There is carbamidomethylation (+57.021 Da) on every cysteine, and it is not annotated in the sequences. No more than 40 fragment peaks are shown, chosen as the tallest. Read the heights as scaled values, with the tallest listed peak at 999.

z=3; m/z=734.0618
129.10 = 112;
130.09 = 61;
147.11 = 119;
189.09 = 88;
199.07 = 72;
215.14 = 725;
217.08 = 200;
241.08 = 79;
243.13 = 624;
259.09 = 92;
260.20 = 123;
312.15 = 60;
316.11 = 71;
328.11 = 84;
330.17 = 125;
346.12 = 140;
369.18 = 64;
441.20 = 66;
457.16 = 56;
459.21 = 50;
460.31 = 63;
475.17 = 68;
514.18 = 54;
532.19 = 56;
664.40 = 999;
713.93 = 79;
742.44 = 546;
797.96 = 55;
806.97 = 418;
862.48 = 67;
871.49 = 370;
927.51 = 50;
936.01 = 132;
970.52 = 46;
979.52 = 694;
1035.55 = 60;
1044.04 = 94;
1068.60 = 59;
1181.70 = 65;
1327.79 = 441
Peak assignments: 129.10 is y1-H2O | 130.09 is y1-NH3 | 147.11 is y1 | 189.09 is internal ST | 199.07 is internal ES-H2O | 215.14 is a2 | 217.08 is internal ES | 241.08 is internal EE-H2O | 243.13 is b2 | 259.09 is internal EE | 260.20 is y2 | 312.15 is b3-H2O | 316.11 is internal EEG | 328.11 is internal ESE-H2O | 330.17 is b3 | 346.12 is internal ESE | 441.20 is b4-H2O | 459.21 is b4 | 460.31 is y4 | 475.17 is internal ESEE | 664.40 is y12^2 | 713.93 is y13^2 | 742.44 is y14^2 | 797.96 is y15-H2O^2 | 806.97 is y15^2 | 862.48 is y16-H2O^2 | 871.49 is y16^2 | 936.01 is y17^2 | 970.52 is y18-H2O^2 | 979.52 is y18^2 | 1044.04 is y19^2 | 1327.79 is y12
First choice: LESEEEGVPSTAIREISLLK (very high)
Formula: C95H162N24O35; Mass error: +0.1 ppm; Backbone bonds with an ion: 11 of 19; Protein: Cyclin-dependent kinase 1 (CDK1, P06493); Protein positions: 37-56; Order not fixed by the main ion series: P9-I16, S17-L18

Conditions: The sample derives from Homo sapiens. Proteolysis: trypsin. Fragmentation used: HCD.